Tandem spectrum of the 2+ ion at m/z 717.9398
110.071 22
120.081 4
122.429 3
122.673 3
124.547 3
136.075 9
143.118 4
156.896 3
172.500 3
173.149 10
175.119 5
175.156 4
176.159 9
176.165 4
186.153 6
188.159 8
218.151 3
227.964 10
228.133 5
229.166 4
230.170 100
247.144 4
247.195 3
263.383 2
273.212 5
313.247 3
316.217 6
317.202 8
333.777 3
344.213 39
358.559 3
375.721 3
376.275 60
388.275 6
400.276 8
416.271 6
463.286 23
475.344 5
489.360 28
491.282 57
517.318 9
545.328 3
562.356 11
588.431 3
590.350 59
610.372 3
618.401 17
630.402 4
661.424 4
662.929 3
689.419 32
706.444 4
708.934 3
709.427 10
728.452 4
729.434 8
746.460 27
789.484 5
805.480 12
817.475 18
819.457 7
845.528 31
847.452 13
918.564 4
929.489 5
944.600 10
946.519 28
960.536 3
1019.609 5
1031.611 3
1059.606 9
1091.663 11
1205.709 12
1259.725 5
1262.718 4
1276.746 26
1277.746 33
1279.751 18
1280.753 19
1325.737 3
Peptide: (+229.16)-NFVVQELK(+229.16)
Match confidence: secure
Mods: a TMT 6/10/11-plex tag on the N-terminus and a TMT 6/10/11-plex tag on K8
Chemical formula: C61[13C]8H113N13[15N]2O17
Monoisotopic mass: 1433.8648 Da
Precursor mass error: +0.2 ppm
Share of listed intensity explained: 63%
Backbone bonds with an ion: 7 of 7
Protein match: Guanylate kinase (oya, Q9VTB3)
Position in protein: 214-221
Organism: Drosophila melanogaster
Observed mass: 1433.865 Da
Annotated peaks:
230.170  whole tag
376.275  y(1)
590.350  b(3)
491.282  b(2)
344.213  b(1)
689.419  b(4)
845.528  y(5)
946.519  b(6)
489.360  y(2)
746.460  y(4)
463.286  a(2)
817.475  b(5)
618.401  y(3)
562.356  a(3)
1091.663  y(7)
944.600  y(6)
709.427  parent-17^2
1059.606  b(7)
729.434  y(4)-17
316.217  a(1)
228.133  internal VQ
789.484  a(5)
929.489  b(6)-17
120.081  F immonium
728.452  y(4)-18
661.424  a(4)
247.144  internal FV
1031.611  a(7)
708.934  parent-18^2

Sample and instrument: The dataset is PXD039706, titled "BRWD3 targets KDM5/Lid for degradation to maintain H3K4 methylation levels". Sample origin: Drosophila melanogaster. Conditions of this sample: material: embryos; time: 18-24 h after egg laying; extract: anti-HA immunoprecipitation; mixed conditions: BRWD3-HA IP and Oregon-R control IP, 3 replicates each. The digest was prepared with trypsin. Acquisition details: instrument Orbitrap Fusion, fragmentation HCD.